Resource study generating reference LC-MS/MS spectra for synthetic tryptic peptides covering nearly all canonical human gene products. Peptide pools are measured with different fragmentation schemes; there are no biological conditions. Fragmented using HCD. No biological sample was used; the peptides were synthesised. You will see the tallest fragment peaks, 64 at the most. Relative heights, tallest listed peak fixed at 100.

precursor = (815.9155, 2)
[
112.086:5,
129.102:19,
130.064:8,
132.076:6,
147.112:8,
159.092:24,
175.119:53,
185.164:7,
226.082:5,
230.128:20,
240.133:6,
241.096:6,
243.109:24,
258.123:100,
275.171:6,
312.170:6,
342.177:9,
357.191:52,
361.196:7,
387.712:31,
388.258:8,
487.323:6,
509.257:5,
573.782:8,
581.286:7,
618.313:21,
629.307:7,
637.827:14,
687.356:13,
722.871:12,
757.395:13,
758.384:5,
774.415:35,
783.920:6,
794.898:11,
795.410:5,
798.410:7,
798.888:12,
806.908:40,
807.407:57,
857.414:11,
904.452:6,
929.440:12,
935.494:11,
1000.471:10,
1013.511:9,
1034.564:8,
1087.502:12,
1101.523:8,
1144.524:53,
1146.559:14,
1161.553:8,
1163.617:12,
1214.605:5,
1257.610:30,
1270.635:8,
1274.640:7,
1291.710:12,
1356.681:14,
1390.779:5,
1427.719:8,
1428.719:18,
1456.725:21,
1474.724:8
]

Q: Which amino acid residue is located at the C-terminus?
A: R, that is, arginine.

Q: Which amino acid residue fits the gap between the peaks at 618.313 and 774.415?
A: Gap of 156.102 observed, consistent with residue mass 156.101 for arginine (R).

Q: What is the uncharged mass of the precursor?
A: The calculation (m/z − 1.00728) × 2 returns 1629.816 Da.

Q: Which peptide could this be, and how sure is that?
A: WAVLGSAGDRWAWR, probability 99%

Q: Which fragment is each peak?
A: 112.086 immonium R-17; 159.092 immonium W; 175.119 y1; 230.128 a2; 258.123 b2; 357.191 b3; 361.196 y2; 509.257 y8^2; 581.286 y10^2; 618.313 y4; 629.307 y11-17^2; 637.827 y11^2; 687.356 y12^2; 722.871 y13^2; 757.395 y5-17; 774.415 y5; 806.908 precursor-18^2; 807.407 precursor-17^2; 857.414 b9; 929.440 y7-17; 1000.471 y8-17; 1013.511 b10; 1087.502 y9-17; 1144.524 y10-17; 1161.553 y10; 1257.610 y11-17; 1270.635 b12; 1274.640 y11; 1356.681 y12-17; 1427.719 y13-17; 1428.719 a13; 1456.725 b13

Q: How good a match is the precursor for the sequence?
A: With a calculated m/z of 815.9155, the error comes to 0.0 ppm.

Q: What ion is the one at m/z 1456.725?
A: The ion at m/z 1456.725 is b13, corresponding to the first 13 residues (WAVLGSAGDRWAW), charge 1+.